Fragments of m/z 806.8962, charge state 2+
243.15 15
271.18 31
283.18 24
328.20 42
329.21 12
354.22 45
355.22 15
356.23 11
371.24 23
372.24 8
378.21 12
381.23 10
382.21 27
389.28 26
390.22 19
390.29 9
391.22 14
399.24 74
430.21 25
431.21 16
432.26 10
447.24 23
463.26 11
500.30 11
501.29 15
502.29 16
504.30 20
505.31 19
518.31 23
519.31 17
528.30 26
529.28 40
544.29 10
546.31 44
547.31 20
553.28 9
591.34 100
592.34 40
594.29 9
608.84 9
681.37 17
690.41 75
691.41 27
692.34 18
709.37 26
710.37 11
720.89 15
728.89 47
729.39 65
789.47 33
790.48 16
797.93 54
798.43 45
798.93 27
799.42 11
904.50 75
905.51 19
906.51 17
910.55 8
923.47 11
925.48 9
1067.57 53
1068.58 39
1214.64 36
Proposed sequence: GVNGAFYDVVSDIEK [confident, 99%]
Calculated mass: 1611.7781 Da
Error: -0.1 ppm
Share of listed intensity explained: 64%
Bond coverage: 11 of 14
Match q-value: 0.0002
Source protein: Hexokinase-1 (HXK1, P04806)
Residues: 235-249
Neutral mass: 1611.778 Da
Stretches of unproven order: G1-V2, I13-K15
Annotated peaks:
591.34,y5
904.50,y8
690.41,y6
399.24,b5
797.93,parent-H2O++
1067.57,y9
728.89,y13++
546.31,b6
328.20,b4
592.34,y5 isotope
529.28,b6-NH3
1068.58,y9 isotope
1214.64,y10
789.47,y7
271.18,b3
382.21,b5-NH3
709.37,b7
528.30,b6-H2O
389.28,y3
518.31,a6
371.24,a5 or y3-H2O
504.30,y4
547.31,b6 isotope
905.51,y8 isotope
681.37,a7
790.48,y7 isotope
243.15,a3
710.37,b7 isotope
923.47,b9
381.23,b5-H2O

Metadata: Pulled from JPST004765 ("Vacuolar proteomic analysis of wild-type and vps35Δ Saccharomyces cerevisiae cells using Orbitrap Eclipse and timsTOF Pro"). Organism: Saccharomyces cerevisiae. Sample conditions: strain: BY4741; material: isolated vacuoles; genotype: wild type; time: stationary phase. Peptides were generated by digestion with trypsin. Fragment masses are of low resolution, good to about 0.5 m/z.